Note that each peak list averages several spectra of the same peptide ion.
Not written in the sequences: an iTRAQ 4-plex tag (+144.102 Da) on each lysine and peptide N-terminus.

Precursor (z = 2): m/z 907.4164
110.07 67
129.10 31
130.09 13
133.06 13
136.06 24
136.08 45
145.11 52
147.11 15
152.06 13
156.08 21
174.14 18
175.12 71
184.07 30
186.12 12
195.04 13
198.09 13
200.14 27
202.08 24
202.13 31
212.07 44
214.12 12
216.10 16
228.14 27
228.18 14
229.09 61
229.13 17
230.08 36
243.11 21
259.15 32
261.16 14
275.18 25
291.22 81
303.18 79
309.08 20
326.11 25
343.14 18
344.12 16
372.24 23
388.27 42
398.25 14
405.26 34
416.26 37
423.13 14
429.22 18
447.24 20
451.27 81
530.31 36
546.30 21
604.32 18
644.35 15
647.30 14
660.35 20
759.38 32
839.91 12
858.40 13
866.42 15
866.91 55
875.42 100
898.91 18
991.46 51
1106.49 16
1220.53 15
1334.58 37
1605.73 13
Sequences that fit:
1) GTINNDNNNM[+15.9949]DYLR (99%)
PTMs: oxidation on M10
Calculated mass: 1812.8183 Da
Matched intensity: 45%
Bond coverage: 8 of 13
Residues the ladder does not order: N7-D11, Y12-L13
Peak identities: 875.42 [prec-CH4SO++]; 451.27 [y3]; 303.18 [b2]; 175.12 [y1]; 145.11 [cleaved tag]; 991.46 [y8-CH4SO]; 136.08 [Imm-Y]; 388.27 [a3]; 1334.58 [y11-CH4SO]; 416.26 [b3]; 530.31 [b4]; 759.38 [b6]; 202.13 [b1]; 275.18 [a2]; 898.91 [prec-NH3++]; 343.14 [internal-NNN]; 174.14 [a1]; 1106.49 [y9-CH4SO]; 344.12 [internal-NND]; 1220.53 [y10-CH4SO]; 644.35 [b5]; 398.25 [b3-H2O]

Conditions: Sample source (organism): Plasmodium falciparum. Ion dissociation was performed by HCD.